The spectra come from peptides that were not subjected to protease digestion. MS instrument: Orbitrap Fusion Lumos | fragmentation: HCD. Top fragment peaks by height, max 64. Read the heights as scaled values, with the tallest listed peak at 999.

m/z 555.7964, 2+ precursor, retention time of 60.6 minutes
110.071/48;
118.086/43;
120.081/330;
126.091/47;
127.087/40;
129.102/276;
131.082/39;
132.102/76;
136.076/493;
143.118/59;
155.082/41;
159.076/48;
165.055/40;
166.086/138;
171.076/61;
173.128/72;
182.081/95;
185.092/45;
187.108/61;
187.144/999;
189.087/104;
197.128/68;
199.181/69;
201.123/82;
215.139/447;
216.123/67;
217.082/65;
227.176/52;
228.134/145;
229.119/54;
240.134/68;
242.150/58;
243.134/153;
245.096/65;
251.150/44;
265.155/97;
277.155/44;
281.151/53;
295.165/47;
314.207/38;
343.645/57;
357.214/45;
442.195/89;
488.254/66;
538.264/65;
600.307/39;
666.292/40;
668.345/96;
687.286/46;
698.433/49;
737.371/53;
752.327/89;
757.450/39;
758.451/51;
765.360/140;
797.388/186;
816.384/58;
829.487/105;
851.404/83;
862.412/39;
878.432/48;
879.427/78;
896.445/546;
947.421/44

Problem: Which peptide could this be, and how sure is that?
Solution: TLVEKMNYI
Probability: 98%

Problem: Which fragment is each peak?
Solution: 187.144: a2 | 136.076: Imm-Y | 215.139: b2 | 797.388: y6 | 668.345: y5 | 201.123: int(VE-CO) | 879.427: y7-NH3 | 132.102: y1 | 197.128: b2-H2O | 488.254: int(VEKM) | 229.119: int(VE) | 295.165: y2 | 357.214: int(VEK) | 277.155: y2-H2O | 314.207: b3

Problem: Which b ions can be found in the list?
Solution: b2 and b3.